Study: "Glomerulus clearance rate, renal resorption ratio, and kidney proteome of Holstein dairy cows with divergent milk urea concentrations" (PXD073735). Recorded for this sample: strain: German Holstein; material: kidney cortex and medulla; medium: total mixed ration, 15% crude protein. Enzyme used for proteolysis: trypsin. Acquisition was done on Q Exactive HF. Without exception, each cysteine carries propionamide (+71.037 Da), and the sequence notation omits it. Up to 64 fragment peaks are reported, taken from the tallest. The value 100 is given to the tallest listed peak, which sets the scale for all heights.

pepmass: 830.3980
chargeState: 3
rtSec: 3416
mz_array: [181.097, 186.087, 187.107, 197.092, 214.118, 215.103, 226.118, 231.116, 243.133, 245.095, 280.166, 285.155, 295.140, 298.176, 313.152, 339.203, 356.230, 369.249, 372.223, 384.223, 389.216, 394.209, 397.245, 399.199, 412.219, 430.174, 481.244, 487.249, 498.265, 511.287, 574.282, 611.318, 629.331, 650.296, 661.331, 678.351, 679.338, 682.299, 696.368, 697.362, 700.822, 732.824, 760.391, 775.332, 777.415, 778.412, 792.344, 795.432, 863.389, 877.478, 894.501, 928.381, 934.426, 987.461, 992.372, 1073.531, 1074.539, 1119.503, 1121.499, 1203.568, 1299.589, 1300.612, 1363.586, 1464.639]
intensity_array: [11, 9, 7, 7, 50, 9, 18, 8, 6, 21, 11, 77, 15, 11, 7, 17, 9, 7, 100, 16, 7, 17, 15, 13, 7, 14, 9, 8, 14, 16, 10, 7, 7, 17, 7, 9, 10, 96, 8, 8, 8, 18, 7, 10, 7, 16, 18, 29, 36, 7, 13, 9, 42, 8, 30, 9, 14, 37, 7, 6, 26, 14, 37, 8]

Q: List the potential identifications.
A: VNAVNPTVVMTPM(+15.99)GQAAW(+31.99)SDPQK 85%; alternatively none of these 15%

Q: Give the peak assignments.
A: 186.087 is int NA | 197.092 is b2-NH3 | 214.118 is b2 | 226.118 is int PQ | 231.116 is int VM | 245.095 is int PM(+15.99) | 280.166 is int PTV-H2O | 285.155 is b3 | 295.140 is int NPT-H2O | 298.176 is int PTV | 313.152 is int NPT | 356.230 is a4 | 372.223 is y3 | 384.223 is b4 | 397.245 is int PTVV | 399.199 is int NAVN | 412.219 is int VNPT | 430.174 is int PM(+15.99)GQ | 481.244 is b5-NH3 | 487.249 is y4 | 498.265 is b5 | 574.282 is y5 | 629.331 is int PTVVMT | 650.296 is y12-CH4SO++ | 678.351 is b7-H2O | 679.338 is b7-NH3 | 682.299 is y12++ | 696.368 is b7 | 700.822 is y13-CH4SO++ | 732.824 is y13++ | 778.412 is b8-NH3 | 792.344 is y6 | 795.432 is b8 | 863.389 is y7 | 877.478 is b9-NH3 | 894.501 is b9 | 934.426 is y8 | 987.461 is y18-H2O++ | 1119.503 is y10 | 1299.589 is y12-CH4SO | 1363.586 is y12 | 1464.639 is y13

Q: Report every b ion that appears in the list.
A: b2, b3, b4, b5, b7, b8 and b9.